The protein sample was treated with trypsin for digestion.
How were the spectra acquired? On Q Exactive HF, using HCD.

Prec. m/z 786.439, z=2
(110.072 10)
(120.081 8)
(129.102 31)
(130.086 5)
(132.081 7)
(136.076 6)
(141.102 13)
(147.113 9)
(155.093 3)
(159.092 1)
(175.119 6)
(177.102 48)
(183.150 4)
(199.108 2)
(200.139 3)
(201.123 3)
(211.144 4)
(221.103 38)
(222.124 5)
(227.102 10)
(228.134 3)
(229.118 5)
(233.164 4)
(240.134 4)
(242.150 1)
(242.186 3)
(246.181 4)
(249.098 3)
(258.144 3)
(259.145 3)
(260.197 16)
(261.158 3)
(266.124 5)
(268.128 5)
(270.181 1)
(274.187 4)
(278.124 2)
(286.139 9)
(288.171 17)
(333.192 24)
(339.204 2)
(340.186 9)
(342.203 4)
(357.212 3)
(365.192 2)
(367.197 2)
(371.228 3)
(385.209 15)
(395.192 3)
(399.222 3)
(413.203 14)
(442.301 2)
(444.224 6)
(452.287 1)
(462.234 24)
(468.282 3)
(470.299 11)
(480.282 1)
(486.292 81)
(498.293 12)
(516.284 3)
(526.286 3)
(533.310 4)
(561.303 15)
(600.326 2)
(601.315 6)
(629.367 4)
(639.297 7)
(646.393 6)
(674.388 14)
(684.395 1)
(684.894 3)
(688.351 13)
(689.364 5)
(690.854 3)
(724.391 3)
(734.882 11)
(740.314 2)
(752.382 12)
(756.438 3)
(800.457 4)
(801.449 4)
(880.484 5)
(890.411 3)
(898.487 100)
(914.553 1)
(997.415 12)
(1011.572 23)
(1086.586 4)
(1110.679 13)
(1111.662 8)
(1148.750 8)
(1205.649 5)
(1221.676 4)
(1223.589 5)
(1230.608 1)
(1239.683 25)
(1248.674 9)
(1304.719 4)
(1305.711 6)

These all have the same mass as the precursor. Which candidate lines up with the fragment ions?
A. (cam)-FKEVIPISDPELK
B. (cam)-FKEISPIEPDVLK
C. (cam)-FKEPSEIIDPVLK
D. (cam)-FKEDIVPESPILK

A
Ion matches (b and y): 14 for A, 6 for B, 6 for C and 6 for D.

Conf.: fairly confident
Explained peaks:
  898.487 y8
  486.292 y4
  177.102 a1
  129.102 y1-H2O
  1239.683 y11
  333.192 b2
  462.234 b3
  1011.572 y9
  260.197 y2
  561.303 b4
  413.203 PISD internal
  674.388 b5
  688.351 y6
  470.299 KEVI internal
  227.102 PE internal
  340.186 PEL internal
  147.113 y1
  120.081 imm. F
  639.297 PISDPE internal
  601.315 y5
  646.393 a5
  444.224 b3-H2O
  229.118 EV internal
  130.086 y1-NH3
  880.484 y8-H2O
  1086.586 b9
  533.310 a4
  211.144 IP internal
  342.203 EVI internal
  1221.676 y11-H2O
  183.150 IP-CO internal
  240.134 KE-H2O internal
  357.212 KEV internal
  201.123 IS internal
  371.228 y3-H2O
  242.186 y2-H2O
  258.144 KE internal
  468.282 y4-H2O
  199.108 PE-CO internal
  339.204 KEV-H2O internal
  684.395 y12++